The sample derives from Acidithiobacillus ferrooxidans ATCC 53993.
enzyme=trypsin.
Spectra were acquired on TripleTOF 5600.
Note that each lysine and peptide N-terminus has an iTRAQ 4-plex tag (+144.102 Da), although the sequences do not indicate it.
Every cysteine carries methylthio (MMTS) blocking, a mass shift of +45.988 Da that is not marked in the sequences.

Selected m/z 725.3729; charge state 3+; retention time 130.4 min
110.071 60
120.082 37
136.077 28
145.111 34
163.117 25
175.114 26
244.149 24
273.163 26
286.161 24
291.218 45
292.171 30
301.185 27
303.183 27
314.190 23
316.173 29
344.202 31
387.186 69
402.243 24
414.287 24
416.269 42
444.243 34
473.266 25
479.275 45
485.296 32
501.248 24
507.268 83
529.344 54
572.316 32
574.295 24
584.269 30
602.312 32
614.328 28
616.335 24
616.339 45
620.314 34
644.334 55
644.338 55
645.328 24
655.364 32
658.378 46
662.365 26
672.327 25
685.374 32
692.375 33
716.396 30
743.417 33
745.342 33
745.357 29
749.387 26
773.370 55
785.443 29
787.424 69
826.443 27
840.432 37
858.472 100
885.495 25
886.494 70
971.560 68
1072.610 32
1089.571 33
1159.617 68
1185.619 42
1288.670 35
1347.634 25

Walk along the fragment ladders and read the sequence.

The precursor appears at m/z 725.3729 with charge 3+; its neutral mass is 2173.097 Da.

y series, read from the C-terminus, beginning at water plus a proton (19.018):
y2 303.183: +284.165 = a gap, perhaps Q + R
y3 416.269: +113.086 = L/I
y4 529.344: +113.075 = L/I
y5 658.378: +129.034 = E
y6 787.424: +129.046 = E
y7 858.472: +71.048 = A
y8 971.560: +113.088 = L/I
y9 1072.610: +101.050 = T
y11 1288.670: +216.060 = a gap, perhaps D + T, or E + S
Step from the final y ion to the whole peptide (MH+): 885.43 = a stretch of undetermined residues

Reading the b ions from the N-terminus, with a proton (1.007) as the start:
b1 273.163: +272.156 = Q with the terminal +144.10
b2 344.202: +71.039 = A
b3 507.268: +163.066 = Y
b4 644.334: +137.066 = H
b5 773.370: +129.036 = E

The complement of y 1288.670 lies 113.07 from b 773.370: L/I

These steps get as far as QAYHEL[gap 216.060]TLAEELL[gap 284.165], leaving the gaps open. Each L may be isoleucine.

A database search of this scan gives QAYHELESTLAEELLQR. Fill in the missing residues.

ES accounts for the 216.060 gap (calc. 216.075).
QR accounts for the 284.165 gap (calc. 284.160).
Whole peptide: calculated 2173.114 Da, measured 2173.097.

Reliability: 99%
Explained peaks: [(110.07, "imm H"), (136.08, "imm Y"), (273.16, "b1"), (303.18, "y2"), (344.20, "b2"), (387.19, "b5 2+"), (416.27, "y3"), (479.28, "a3"), (507.27, "b3"), (529.34, "y4"), (616.34, "a4"), (644.33, "b4"), (658.38, "y5"), (692.38, "y12-H2O 2+"), (773.37, "b5"), (787.42, "y6"), (858.47, "y7"), (971.56, "y8"), (1072.61, "y9"), (1159.62, "y10"), (1288.67, "y11")]